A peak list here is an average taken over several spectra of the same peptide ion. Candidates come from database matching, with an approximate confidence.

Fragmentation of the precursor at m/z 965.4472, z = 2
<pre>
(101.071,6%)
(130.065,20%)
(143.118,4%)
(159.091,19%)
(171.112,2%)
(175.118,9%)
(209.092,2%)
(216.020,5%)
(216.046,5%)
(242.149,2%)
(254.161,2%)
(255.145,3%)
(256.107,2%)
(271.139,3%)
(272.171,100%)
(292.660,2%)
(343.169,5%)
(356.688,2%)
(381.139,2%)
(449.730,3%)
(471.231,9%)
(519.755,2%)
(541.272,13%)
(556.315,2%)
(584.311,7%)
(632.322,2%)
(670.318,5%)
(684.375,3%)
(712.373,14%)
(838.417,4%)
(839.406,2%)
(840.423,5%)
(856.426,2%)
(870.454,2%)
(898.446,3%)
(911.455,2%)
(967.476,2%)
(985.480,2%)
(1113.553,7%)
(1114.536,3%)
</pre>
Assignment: RADQM[Oxidation]QWSAGIEPGDPR, very likely; else RADQMQW[Oxidation]SAGIEPGDPR, long shot
Positional isomers that this scan does not fully resolve.
Modified residues: oxidation on M5; Formula: C80H124N26O28S
Annotated peaks for the first candidate: Q immonium = 101.071 | GI-CO internal = 143.118 | W immonium = 159.091 | GI internal = 171.112 | y1 = 175.118 | AGI internal = 242.149 | y2-H2O = 254.161 | y2-NH3 = 255.145 | y2 = 272.171 | b3 = 343.169 | b4 = 471.231 | y5 = 541.272 | y6 = 670.318 | y8 = 840.423 | y9 = 911.455

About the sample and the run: The sample material stems from Escherichia coli. Tandem mass spectra were obtained by HCD.